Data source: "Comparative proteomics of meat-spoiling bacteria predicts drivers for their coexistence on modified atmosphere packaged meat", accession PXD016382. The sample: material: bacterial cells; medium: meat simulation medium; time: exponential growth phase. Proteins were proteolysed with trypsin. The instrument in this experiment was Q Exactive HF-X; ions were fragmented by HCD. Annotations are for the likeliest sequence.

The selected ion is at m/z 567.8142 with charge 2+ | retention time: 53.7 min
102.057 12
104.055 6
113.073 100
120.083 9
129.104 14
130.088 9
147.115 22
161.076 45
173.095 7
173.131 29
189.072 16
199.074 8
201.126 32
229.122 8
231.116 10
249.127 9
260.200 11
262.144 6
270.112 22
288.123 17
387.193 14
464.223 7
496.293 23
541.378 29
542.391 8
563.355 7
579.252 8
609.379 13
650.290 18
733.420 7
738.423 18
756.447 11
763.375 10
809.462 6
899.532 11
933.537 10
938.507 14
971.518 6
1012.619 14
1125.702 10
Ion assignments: 147.115 is y1 +K, 260.200 is y2 +L, 229.122 is b2 +DI, 130.088 is y1-NH3, 201.126 is a2, 104.055 is imm. M
Proposed peptide: DIALDM[Oxidation]LSLK - strong, 90%
PTMs: oxidation on M6
Formula: C49H87N11O17S
Theoretical neutral mass: 1133.6002 Da
Bonds covered: 3 of 9
Measured neutral mass: 1133.614 Da
Stretches of unproven order: D1-I2, A3-S8